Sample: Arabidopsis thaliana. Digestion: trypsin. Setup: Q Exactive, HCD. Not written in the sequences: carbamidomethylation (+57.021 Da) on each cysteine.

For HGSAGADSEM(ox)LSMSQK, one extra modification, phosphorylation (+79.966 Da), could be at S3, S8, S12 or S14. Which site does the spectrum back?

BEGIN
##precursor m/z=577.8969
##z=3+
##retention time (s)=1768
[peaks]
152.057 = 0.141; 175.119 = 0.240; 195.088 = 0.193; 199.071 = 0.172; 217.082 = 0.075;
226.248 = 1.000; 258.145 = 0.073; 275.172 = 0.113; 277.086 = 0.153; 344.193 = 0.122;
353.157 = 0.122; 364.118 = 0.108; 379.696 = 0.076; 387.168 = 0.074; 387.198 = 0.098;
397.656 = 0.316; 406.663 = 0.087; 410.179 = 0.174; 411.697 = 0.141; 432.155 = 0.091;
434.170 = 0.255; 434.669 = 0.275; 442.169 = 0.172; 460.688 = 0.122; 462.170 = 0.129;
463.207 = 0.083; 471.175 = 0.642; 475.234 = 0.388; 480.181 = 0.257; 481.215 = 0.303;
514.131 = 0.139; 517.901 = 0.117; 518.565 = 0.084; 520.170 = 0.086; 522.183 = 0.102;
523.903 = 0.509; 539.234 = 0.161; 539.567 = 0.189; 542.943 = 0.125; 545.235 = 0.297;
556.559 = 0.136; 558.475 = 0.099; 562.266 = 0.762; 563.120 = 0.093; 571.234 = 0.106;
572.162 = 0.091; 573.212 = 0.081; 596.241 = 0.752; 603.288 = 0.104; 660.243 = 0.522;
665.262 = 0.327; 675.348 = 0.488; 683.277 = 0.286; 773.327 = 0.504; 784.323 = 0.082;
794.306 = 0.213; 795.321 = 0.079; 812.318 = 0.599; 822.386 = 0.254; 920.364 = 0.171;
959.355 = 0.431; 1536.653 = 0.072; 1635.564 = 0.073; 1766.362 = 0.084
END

The ions y3 at 442.169 and y4 at 573.212 fit S14 and not S12. Ion(s) y5 at 660.243, y6 at 773.327 and b9 at 812.318: match for S14, no match for S8. The assignment to S14 agrees with b7 at 596.241, y5 at 660.243 and b9 at 812.318, while the assignment to S3 does not. The modification resides on S14; written in full, HGSAGADSEM(ox)LSMS(ph)QK.

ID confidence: confident, 99%
Fragment assignments: 562.266 y5-H3PO4, 596.241 b7, 471.175 b10-H2O++, 812.318 b9, 660.243 y5, 773.327 y6, 675.348 y6-H3PO4, 959.355 b10, 475.234 y4-H3PO4, 665.262 b8-H2O, 397.656 b9-H2O++, 481.215 b6, 545.235 parent-H3PO4+++, 683.277 b8, 480.181 b10++, 822.386 y7-H3PO4, 794.306 b9-H2O, 195.088 b2, 410.179 b5, 199.071 internal SE-H2O, 442.169 y3, 920.364 y7, 277.086 internal EM(ox), 411.697 y7-H3PO4++, 344.193 y3-H3PO4, 353.157 b4, 460.688 y7++, 275.172 y2, 364.118 internal SEM(ox), 571.234 b12-H2O++, 406.663 b9++, 463.207 b6-H2O, 784.323 a9, 573.212 y4, 217.082 internal SE, 387.168 y6++, 258.145 y2-NH3